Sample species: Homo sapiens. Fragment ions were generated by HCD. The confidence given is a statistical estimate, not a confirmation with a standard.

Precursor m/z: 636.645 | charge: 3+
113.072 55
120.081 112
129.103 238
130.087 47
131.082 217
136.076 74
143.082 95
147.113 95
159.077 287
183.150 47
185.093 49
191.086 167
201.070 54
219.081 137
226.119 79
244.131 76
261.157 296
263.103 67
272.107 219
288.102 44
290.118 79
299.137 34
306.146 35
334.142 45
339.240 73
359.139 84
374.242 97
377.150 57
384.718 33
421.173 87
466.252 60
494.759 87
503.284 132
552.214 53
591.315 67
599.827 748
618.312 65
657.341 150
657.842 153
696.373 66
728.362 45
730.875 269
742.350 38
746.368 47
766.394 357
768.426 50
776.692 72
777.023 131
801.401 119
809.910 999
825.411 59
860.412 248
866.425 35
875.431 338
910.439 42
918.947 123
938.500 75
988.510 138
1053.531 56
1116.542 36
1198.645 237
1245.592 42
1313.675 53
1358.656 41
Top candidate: ASMSAFDPLKNQDEINK (high, 99%)
Species: Homo sapiens
Peaks accounted for: immonium F = 120.081, y1-H2O = 129.103, y1-NH3 = 130.087, y2^2 = 131.082, y1 = 147.113, b2 = 159.077, internal SM-CO = 191.086, internal SM-H2O = 201.070, internal SM = 219.081, y2-NH3 = 244.131, y2 = 261.157, internal FD = 263.103, b3-H2O = 272.107, b3 = 290.118, internal SAF = 306.146, internal AFD = 334.142, internal PLK = 339.240, b4-H2O = 359.139, y3 = 374.242, b4 = 377.150, internal SAFD = 421.173, y8^2 = 494.759, y4 = 503.284, y10-NH3^2 = 591.315, y10^2 = 599.827, y5 = 618.312, y11^2 = 657.341, y11^2 iso1 = 657.842, internal PLKNQD = 696.373, y6-H2O = 728.362, y12^2 = 730.875, y6 = 746.368, y13^2 = 766.394, y14-NH3^2 = 801.401, y14^2 = 809.910, y7 = 860.412, y15-H2O^2 = 866.425, y15^2 = 875.431, y16-NH3^2 = 910.439, y16^2 = 918.947, y8 = 988.510, y10 = 1198.645, y11 = 1313.675